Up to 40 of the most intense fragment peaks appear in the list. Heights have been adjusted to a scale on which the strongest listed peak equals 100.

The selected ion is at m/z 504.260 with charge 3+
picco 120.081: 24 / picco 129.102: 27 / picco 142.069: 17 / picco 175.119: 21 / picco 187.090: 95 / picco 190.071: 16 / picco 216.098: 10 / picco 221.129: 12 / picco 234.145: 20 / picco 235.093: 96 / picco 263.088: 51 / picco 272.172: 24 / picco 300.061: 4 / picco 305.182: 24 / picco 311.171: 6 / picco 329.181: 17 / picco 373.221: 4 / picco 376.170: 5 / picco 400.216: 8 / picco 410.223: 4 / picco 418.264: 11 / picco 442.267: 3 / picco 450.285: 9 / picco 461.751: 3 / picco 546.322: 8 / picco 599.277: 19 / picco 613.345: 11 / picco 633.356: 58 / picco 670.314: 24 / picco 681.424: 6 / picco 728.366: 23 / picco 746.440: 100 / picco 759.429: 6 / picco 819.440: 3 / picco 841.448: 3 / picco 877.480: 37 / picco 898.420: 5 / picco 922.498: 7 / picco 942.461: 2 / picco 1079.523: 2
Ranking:
1. TRPEDAIDYFKR [very strong]
Molecular formula: C67H103N19O21; Explained intensity: 17%; Backbone bonds with an ion: 6 of 11; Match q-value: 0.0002; Source protein: 28S rRNA (cytosine-C(5))-methyltransferase (Nsun5, Q8K4F6); Observed mass: 1509.758 Da
Peak identities:
y1 +R	175.119
y3 +FK	450.285
y4 +Y	613.345
y5 +D	728.366
y6 +I	841.448
b5	599.277
b6 +A	670.314
b8 +ID	898.420
imm(F)	120.081

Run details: Sample species: Mus musculus. Sample conditions: material: nuclear extract; extract: GFP-trap immunoprecipitate. enzyme=trypsin. Which instrument and fragmentation? Q Exactive HF-X and HCD.